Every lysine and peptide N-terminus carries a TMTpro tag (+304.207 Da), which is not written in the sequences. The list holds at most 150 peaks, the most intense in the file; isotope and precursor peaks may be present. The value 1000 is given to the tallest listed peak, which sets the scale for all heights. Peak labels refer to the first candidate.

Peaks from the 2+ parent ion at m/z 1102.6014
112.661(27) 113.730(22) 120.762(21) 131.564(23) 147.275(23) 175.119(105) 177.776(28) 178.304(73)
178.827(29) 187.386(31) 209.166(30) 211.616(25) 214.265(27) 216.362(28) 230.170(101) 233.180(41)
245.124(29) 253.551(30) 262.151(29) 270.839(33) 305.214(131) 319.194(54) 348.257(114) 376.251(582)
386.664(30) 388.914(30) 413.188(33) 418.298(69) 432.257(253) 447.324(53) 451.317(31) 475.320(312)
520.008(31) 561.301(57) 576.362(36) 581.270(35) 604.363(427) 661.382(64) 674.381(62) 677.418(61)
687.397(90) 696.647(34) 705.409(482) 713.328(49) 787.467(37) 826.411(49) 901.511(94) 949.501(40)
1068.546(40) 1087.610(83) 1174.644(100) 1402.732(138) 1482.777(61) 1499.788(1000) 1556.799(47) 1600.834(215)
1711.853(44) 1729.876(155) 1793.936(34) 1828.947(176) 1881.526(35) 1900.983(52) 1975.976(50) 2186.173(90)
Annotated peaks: 175.119 -> y1 +R | 262.151 -> y2 +S | 432.257 -> y4 +GL | 561.301 -> y5 +E | 674.381 -> y6 +L | 787.467 -> y7 +L | 901.511 -> y8 +N | 1087.610 -> y10 +SV | 1174.644 -> y11 +S | 1402.732 -> y13 +PM | 1499.788 -> y14 +P | 1600.834 -> y15 +T | 1729.876 -> y16 +E | 1828.947 -> y17 +V | 376.251 -> b1 +A | 475.320 -> b2 +V | 604.363 -> b3 +E | 705.409 -> b4 +T | 245.124 -> y2-NH3 | 1711.853 -> y16-H2O | 687.397 -> b4-H2O | 348.257 -> a1 | 447.324 -> a2 | 576.362 -> a3 | 677.418 -> a4 | 413.188 -> internal PPMS | 305.214 -> whole tag
First choice: AVETPPMSSVNLLEGLSR
Reliability: 99%
PTMs: only the fixed ones | Elemental formula: C89[13C]7H163N23[15N]2O31S | Monoisotopic mass: 2203.1843 Da | Precursor error: +1.8 ppm | Explained intensity: 76% | Taxon: Mus musculus

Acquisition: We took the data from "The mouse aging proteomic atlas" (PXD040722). The sample under study is from Mus musculus. The sample: strain: C57BL/6J; genotype: wild type; mixed in run: ages 6, 15, 24 and 30 months. The peptides result from digestion with trypsin. Instrument | Orbitrap Fusion Lumos.